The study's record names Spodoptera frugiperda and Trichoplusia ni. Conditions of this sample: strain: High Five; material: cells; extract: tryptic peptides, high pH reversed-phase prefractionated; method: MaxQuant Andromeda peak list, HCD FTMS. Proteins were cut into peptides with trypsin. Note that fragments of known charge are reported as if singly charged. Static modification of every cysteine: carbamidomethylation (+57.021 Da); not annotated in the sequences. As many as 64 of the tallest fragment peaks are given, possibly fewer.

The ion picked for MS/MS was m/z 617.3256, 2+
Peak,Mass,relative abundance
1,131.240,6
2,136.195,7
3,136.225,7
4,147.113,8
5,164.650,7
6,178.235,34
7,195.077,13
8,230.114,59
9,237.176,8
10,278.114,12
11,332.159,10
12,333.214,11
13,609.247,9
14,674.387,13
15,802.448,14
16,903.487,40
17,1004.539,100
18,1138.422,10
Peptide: TQTTQNNISVK [firm]
PTMs: none
Formula: C50H88N16O20
Theoretical neutral mass: 1232.6361 Da
Mass error: +0.5 ppm
Matched intensity: 67%
Organism: Trichoplusia ni
Measured neutral mass: 1232.637 Da
Peaks accounted for:
  147.113 y1+
  230.114 b2+
  333.214 y3+
  674.387 y6+
  802.448 y7+
  903.487 y8+
  1004.539 y9+